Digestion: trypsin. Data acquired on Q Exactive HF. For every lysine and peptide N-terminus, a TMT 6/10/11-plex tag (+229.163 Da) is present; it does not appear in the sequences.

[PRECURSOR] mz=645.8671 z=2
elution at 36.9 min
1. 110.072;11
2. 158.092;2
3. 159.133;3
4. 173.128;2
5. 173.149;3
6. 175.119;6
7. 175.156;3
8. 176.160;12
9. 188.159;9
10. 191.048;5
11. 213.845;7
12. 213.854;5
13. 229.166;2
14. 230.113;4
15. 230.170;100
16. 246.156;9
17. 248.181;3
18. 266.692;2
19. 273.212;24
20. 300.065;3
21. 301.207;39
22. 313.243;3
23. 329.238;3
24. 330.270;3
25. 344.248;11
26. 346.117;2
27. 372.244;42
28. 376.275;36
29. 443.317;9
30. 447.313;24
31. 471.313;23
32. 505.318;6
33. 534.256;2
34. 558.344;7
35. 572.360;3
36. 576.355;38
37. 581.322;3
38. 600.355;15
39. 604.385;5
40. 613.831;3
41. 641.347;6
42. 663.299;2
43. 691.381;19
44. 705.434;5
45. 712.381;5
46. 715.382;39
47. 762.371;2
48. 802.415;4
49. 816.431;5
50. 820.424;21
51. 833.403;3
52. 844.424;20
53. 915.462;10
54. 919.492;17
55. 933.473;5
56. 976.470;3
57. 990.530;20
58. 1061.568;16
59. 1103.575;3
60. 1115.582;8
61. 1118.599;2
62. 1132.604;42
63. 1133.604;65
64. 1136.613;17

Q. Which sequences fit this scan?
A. AAVEDEAK (prob. 99%)

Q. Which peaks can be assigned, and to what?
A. intact tag = 230.170, a1 = 273.212, b1 = 301.207, a2 = 344.248, b2 = 372.244, y1 = 376.275, a3 = 443.317, y2 = 447.313, b3 = 471.313, y3-18 = 558.344, a4 = 572.360, y3 = 576.355, b4 = 600.355, y4 = 691.381, b5 = 715.382, y5-18 = 802.415, a6 = 816.431, y5 = 820.424, b6 = 844.424, b7 = 915.462, y6 = 919.492, y7 = 990.530

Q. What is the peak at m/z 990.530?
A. What appears at m/z 990.530 is y7, namely the last 7 residues (AVEDEAK), charge 1+.

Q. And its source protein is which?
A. Smoothelin like 1 (SMTNL1, F6R563), residues 214 to 221.

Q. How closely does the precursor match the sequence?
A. The theoretical value, m/z 645.8689, yields a relative error of -2.8 ppm.

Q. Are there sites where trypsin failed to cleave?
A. None.